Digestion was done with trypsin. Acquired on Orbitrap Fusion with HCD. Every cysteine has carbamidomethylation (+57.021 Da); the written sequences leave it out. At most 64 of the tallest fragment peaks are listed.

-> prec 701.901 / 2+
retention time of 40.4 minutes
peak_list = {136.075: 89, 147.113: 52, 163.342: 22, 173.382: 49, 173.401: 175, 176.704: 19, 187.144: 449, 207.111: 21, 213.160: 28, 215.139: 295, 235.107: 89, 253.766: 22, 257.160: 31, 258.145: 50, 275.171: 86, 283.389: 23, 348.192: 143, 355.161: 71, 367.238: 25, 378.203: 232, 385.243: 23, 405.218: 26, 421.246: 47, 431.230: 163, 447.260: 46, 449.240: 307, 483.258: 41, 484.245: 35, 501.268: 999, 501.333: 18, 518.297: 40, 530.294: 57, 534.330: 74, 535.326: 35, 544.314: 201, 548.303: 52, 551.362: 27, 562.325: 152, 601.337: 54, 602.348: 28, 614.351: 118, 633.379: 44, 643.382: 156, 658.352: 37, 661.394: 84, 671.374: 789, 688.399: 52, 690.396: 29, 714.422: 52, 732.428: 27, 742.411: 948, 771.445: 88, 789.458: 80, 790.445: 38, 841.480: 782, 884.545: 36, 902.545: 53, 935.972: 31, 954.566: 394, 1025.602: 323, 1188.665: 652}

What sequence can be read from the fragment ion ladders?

The neutral mass is 1401.787 Da for the 2+ precursor at m/z 701.901.

Start at 19.018 (water plus a proton) and follow the y series from the C-terminus:
y1 147.113: +128.095 = K
y2 275.171: +128.058 = Q
y4 501.268: +226.097 = a gap that could be E + P
y5 614.351: +113.083 = L/I
y6 671.374: +57.023 = G
y7 742.411: +71.037 = A
y8 841.480: +99.069 = V
y9 954.566: +113.086 = L/I
y10 1025.602: +71.036 = A
y11 1188.665: +163.063 = Y
From the final y ion to the whole peptide (MH+): 214.13 = a gap that could be L/I + T

b fragments, read from the N-terminus, starting with one proton (1.007):
b2 215.139: +214.132 = a gap that could be L/I + T
b3 378.203: +163.064 = Y
b4 449.240: +71.037 = A
b5 562.325: +113.085 = L/I
b6 661.394: +99.069 = V
b7 732.428: +71.034 = A
b8 789.458: +57.030 = G

That gives {214.132}YALVAGL{226.097}QK; these steps do not settle the rest. Read L as L or I.

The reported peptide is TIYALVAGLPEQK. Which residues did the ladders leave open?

214.132 = TI (calculated 214.132)
226.097 = PE (calculated 226.095)
Total: 1401.787 Da calculated, 1401.787 Da from the precursor.

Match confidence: 0.99
Ions assigned:
| m/z | ion |
|---|---|
| 501.268 | y4 |
| 742.411 | y7 |
| 671.374 | y6 |
| 841.480 | y8 |
| 1188.665 | y11 |
| 187.144 | a2 |
| 954.566 | y9 |
| 1025.602 | y10 |
| 449.240 | b4 |
| 215.139 | b2 |
| 378.203 | b3 |
| 544.314 | b5-H2O |
| 431.230 | b4-H2O |
| 643.382 | b6-H2O |
| 562.325 | b5 |
| 348.192 | internal IYA |
| 614.351 | y5 |
| 136.075 | immonium Y |
| 235.107 | internal YA |
| 771.445 | b8-H2O |
| 275.171 | y2 |
| 661.394 | b6 |
| 789.458 | b8 |
| 534.330 | a5 |
| 355.161 | internal PEQ |
| 147.113 | y1 |
| 714.422 | b7-H2O |
| 258.145 | y2-NH3 |
| 421.246 | y8²⁺ |
| 447.260 | internal YALV |
| 483.258 | y4-H2O |
| 484.245 | y4-NH3 |
| 257.160 | y2-H2O |
| 213.160 | internal LV |
| 732.428 | b7 |
| 207.111 | internal YA-CO |